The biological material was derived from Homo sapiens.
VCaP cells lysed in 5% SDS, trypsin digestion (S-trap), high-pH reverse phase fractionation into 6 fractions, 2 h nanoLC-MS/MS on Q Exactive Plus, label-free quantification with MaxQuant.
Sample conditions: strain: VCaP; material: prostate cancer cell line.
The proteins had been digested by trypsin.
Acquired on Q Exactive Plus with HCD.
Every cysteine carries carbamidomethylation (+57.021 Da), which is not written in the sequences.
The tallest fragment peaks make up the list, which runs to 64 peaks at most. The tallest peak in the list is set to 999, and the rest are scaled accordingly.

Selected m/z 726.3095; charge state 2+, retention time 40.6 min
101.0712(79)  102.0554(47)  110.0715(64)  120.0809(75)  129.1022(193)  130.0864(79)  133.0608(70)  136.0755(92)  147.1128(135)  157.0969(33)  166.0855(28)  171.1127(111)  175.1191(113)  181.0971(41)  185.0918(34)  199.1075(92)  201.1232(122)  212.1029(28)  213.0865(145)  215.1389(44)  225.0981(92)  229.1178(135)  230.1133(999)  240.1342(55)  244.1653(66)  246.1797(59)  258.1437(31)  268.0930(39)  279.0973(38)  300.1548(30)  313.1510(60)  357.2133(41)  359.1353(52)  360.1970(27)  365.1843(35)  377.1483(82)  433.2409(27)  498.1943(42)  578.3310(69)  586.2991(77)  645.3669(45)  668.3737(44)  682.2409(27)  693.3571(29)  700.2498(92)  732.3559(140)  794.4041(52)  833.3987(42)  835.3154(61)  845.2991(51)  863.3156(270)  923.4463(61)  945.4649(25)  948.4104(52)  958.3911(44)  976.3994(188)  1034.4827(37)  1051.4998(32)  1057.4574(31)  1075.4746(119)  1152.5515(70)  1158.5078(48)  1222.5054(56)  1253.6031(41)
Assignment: SHGSESDYIVM[+15.9949]PN
Confidence: firm, 99%
Modified residues: oxidation on M11
Formula: C60H90N16O24S
Calculated monoisotopic mass: 1450.6035 Da
Mass error: +0.7 ppm
Intensity explained: 54%
Bonds covered: 8 of 12
Measured neutral mass: 1450.604 Da
Peptide ends: one end was not made by the enzyme
Order not fixed by the main ion series: S1-H2, G3-E5, S6-D7
Fragment matches:
imm E	102.0554
imm H	110.0715
y1	133.0608
imm Y	136.0755
y2-H2O	212.1029
y2-NH3	213.0865
b2	225.0981
y2	230.1133
DY internal	279.0973
y3-CH4SO	313.1510
y3-H2O	359.1353
IVM[+15.9949] internal	360.1970
y3	377.1483
b5	498.1943
b7-H2O	682.2409
b7	700.2498
a8	835.3154
b8-H2O	845.2991
b8	863.3156
a9	948.4104
b9-H2O	958.3911
b9	976.3994
b10-H2O	1057.4574
b10	1075.4746
b11-CH4SO	1158.5078
b11	1222.5054